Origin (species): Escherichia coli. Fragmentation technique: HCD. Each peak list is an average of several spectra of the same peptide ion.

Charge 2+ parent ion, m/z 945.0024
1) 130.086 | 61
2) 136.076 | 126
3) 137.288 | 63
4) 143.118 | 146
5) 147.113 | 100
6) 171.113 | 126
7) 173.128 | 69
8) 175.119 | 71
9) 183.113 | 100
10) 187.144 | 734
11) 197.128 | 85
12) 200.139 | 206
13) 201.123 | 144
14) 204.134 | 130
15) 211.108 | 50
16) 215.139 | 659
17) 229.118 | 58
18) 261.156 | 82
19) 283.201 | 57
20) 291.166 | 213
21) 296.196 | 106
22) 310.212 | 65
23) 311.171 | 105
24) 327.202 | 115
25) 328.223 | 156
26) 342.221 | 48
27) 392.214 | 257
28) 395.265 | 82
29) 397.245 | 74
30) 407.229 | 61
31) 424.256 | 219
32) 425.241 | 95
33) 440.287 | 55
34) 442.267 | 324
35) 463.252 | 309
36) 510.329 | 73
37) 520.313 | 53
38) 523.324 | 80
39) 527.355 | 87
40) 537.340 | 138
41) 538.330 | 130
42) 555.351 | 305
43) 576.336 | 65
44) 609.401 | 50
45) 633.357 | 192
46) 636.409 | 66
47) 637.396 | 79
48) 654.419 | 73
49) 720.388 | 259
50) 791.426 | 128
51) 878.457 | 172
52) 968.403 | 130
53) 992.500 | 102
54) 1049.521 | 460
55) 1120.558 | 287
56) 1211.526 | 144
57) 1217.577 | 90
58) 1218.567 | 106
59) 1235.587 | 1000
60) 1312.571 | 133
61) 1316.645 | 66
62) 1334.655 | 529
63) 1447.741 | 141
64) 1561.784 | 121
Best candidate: TILNLVN[Deamidated]AGNSASGLATSGK [very high]
Mods: deamidation on N7
Formula: C79H137N23O30
Calculated monoisotopic mass: 1887.9902 Da
Residues the ladder does not order: T1-I2
What each peak is: 147.113 (y1) | 204.134 (y2) | 291.166 (y3) | 392.214 (y4) | 463.252 (y5) | 576.336 (y6) | 633.357 (y7) | 720.388 (y8) | 791.426 (y9) | 878.457 (y10) | 992.500 (y11) | 1049.521 (y12) | 1120.558 (y13) | 1235.587 (y14) | 1334.655 (y15) | 1447.741 (y16) | 1561.784 (y17) | 215.139 (b2) | 328.223 (b3) | 442.267 (b4) | 555.351 (b5) | 654.419 (b6) | 130.086 (y1-NH3) | 1217.577 (y14-H2O) | 1218.567 (y14-NH3) | 1316.645 (y15-H2O) | 197.128 (b2-H2O) | 310.212 (b3-H2O) | 424.256 (b4-H2O) | 425.241 (b4-NH3) | 537.340 (b5-H2O) | 636.409 (b6-H2O) | 637.396 (b6-NH3) | 187.144 (a2) | 527.355 (a5) | 143.118 (internal GL-CO) | 171.113 (internal GL) | 327.202 (internal NLV) | 440.287 (internal LNLV)